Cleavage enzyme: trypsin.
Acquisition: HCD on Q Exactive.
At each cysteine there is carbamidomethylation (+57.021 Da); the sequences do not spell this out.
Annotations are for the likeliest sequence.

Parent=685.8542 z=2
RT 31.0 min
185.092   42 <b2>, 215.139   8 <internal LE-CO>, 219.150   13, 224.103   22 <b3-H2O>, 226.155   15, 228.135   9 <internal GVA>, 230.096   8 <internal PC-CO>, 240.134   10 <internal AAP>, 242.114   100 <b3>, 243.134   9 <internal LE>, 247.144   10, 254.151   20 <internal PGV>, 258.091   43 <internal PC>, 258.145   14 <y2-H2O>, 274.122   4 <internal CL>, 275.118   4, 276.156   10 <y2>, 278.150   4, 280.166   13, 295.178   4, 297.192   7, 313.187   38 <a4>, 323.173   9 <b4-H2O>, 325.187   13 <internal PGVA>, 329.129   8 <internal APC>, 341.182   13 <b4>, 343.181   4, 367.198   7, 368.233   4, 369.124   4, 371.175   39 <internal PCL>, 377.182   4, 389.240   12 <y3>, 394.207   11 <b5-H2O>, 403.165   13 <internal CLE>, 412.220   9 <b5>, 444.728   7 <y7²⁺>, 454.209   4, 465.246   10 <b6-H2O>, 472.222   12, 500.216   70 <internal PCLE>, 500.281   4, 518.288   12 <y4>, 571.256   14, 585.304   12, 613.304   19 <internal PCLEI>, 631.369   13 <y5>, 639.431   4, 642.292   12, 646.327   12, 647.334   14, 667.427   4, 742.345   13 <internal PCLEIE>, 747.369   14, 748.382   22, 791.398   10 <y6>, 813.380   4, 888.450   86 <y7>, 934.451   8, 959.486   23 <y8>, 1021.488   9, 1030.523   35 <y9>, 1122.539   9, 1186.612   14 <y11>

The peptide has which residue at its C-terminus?
The residue is lysine (K).

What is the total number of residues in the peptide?
Residue count: 13.

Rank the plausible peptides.
SPGVAAPCLEIEK (prob. 0.99)

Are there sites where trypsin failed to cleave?
There are none.

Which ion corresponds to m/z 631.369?
m/z 631.369 corresponds to y5, i.e. the last 5 residues (LEIEK), charge 1+.